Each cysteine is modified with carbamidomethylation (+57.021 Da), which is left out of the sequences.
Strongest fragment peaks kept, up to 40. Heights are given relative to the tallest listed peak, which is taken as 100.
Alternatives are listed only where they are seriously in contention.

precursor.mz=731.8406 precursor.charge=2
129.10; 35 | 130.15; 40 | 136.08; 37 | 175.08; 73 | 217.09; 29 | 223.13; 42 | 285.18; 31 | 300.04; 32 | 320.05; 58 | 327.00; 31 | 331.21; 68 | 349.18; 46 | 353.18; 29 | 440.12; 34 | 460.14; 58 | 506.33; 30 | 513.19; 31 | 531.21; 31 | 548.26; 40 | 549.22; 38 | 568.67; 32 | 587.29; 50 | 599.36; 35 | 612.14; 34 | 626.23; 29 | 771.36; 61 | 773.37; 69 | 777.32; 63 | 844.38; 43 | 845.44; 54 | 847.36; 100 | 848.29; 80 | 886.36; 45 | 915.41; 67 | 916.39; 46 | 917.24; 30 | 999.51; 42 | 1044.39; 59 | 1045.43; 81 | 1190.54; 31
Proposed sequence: GDM(ox)VEAAWGNQIR, very high, 99%
Modified residues: oxidation on M3; Chemical formula: C61H95N19O21S; Calculated mass: 1461.6671 Da; Explained intensity: 27%; Bond coverage: 7 of 12; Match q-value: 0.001; From protein: Peptide chain release factor 2 (Tery_2120, Q113G9); Position in protein: 226-238; Neutral mass: 1461.667 Da; Order taken from the database: G1-M3, G9-I12
Explained peaks:
175.08,y1
320.05,b3
548.26,b5
587.29,y5
773.37,y6
844.38,y7
915.41,y8
916.39,y8 isotope
1044.39,y9

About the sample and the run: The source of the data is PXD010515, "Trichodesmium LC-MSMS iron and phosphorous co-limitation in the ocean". The material is from Trichodesmium erythraeum IMS101. The sample: strain: IMS101. Protein cleavage by trypsin. Instrument: Orbitrap Fusion. MS2 resolution: low (0.5 m/z tolerance).